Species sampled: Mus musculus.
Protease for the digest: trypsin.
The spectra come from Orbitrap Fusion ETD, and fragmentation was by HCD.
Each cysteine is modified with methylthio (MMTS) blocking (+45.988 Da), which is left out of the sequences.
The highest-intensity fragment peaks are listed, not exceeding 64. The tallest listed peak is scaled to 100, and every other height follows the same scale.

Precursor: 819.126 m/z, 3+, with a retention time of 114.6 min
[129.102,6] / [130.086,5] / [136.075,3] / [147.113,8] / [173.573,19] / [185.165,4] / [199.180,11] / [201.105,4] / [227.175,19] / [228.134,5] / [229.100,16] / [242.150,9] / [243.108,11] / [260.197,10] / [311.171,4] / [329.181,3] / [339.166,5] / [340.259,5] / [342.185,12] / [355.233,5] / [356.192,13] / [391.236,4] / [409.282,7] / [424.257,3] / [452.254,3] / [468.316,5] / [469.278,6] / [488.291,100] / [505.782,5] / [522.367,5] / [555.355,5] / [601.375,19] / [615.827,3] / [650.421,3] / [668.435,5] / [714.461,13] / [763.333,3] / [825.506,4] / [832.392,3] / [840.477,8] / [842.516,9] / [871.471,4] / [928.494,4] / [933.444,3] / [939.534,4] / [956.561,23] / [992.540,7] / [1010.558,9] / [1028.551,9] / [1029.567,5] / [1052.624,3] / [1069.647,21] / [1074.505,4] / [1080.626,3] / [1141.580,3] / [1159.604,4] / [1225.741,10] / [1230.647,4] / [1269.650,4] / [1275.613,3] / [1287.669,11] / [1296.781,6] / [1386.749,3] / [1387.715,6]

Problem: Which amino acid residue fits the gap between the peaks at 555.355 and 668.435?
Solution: The spacing comes out at 113.080. That corresponds to leucine or isoleucine (L/I), residue mass 113.084.

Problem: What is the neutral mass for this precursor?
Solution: Applying (m/z − 1.00728) × 3 yields 2454.356 Da.

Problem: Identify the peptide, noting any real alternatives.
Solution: LLLQSLGDSTMAGVLNQLLPMIK
Match probability: 99%

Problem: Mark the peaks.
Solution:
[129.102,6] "y1-H2O" / [130.086,5] "y1-NH3" / [136.075,3] "unknown" / [147.113,8] "y1" / [173.573,19] "unknown" / [185.165,4] "unknown" / [199.180,11] "a2" / [201.105,4] "int PM-CO" / [227.175,19] "b2" / [228.134,5] "int LN" / [229.100,16] "int PM" / [242.150,9] "int LQ" / [243.108,11] "int NQ" / [260.197,10] "y2" / [311.171,4] "int LQS-H2O" / [329.181,3] "int LQS" / [339.166,5] "unknown" / [340.259,5] "b3" / [342.185,12] "int LPM" / [355.233,5] "int LLQ" / [356.192,13] "int LNQ" / [391.236,4] "y3" / [409.282,7] "unknown" / [424.257,3] "unknown" / [452.254,3] "unknown" / [468.316,5] "b4" / [469.278,6] "int LNQL" / [488.291,100] "y4" / [505.782,5] "unknown" / [522.367,5] "unknown" / [555.355,5] "b5" / [601.375,19] "y5" / [615.827,3] "unknown" / [650.421,3] "b6-H2O" / [668.435,5] "b6" / [714.461,13] "y6" / [763.333,3] "unknown" / [825.506,4] "y7-NH3" / [832.392,3] "unknown" / [840.477,8] "b8" / [842.516,9] "y7" / [871.471,4] "unknown" / [928.494,4] "unknown" / [933.444,3] "unknown" / [939.534,4] "y8-NH3" / [956.561,23] "y8" / [992.540,7] "unknown" / [1010.558,9] "b10-H2O" / [1028.551,9] "b10" / [1029.567,5] "unknown" / [1052.624,3] "y9-NH3" / [1069.647,21] "y9" / [1074.505,4] "unknown" / [1080.626,3] "unknown" / [1141.580,3] "b11-H2O" / [1159.604,4] "b11" / [1225.741,10] "y11" / [1230.647,4] "b12" / [1269.650,4] "b13-H2O" / [1275.613,3] "unknown" / [1287.669,11] "b13" / [1296.781,6] "y12" / [1386.749,3] "b14" / [1387.715,6] "unknown"

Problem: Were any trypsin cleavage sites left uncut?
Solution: Missed sites: 0.

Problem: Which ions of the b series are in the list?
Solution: b2, b3, b4, b5, b6, b8, b10, b11, b12, b13 and b14.

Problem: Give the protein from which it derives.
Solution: Sec1 family domain-containing protein 2 (Scfd2, Q8BTY8), residues 434 to 456.